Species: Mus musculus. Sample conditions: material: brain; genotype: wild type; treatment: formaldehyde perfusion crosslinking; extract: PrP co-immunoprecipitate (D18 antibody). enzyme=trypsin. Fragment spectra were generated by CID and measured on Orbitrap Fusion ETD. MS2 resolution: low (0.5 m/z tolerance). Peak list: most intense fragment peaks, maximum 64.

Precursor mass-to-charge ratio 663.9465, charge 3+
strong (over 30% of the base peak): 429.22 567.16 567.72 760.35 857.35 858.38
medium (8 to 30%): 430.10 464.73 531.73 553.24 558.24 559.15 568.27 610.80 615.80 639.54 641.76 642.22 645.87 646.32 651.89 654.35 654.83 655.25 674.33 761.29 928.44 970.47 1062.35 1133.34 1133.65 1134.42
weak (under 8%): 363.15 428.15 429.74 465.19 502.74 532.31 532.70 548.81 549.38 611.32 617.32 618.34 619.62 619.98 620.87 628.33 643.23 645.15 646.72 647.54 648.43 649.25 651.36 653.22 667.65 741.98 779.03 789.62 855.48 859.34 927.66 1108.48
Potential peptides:
#1 YRDN(+0.98)YEGYAPSDGYYR	70%
Assigned peaks:
y7++ 429.22
y8++ 464.73
b8++ 531.73
y4 558.24
b9++ 567.16
b10++ 615.80
y11++ 639.54
y6 760.35
y6 isotope 761.29
y7 857.35
y7 isotope 858.38
y8 928.44
b8 1062.35
b9 1133.65